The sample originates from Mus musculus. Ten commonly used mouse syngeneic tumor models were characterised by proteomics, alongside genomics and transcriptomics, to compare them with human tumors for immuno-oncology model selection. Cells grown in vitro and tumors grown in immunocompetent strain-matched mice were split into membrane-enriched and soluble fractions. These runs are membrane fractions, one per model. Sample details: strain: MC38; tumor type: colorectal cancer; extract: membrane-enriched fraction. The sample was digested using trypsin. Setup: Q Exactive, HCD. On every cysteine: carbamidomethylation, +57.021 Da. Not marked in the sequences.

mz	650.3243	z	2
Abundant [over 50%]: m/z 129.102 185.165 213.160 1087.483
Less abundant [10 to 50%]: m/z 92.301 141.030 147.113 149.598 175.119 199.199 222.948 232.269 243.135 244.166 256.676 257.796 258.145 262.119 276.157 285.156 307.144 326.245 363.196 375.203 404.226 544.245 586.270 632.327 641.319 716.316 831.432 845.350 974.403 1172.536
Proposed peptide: IVIEEGCHSQK
ID confidence: firm, 99%
Elemental formula: C54H90N16O19S
Mass error: +4.0 ppm
Share of listed intensity explained: 59%
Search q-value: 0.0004
Protein match: DNA-directed RNA polymerase I subunit RPA2 (Polr1b, P70700)
Protein positions: 288-298
Neutral mass: 1298.634 Da
Explained peaks:
y1-H2O	129.102
y1	147.113
a2	185.165
b2	213.160
int(IE)	243.135
y2-NH3	258.145
b3	326.245
y9²⁺	544.245
precursor-H2O²⁺	641.319
y6	716.316
y7	845.350
y8	974.403
y9	1087.483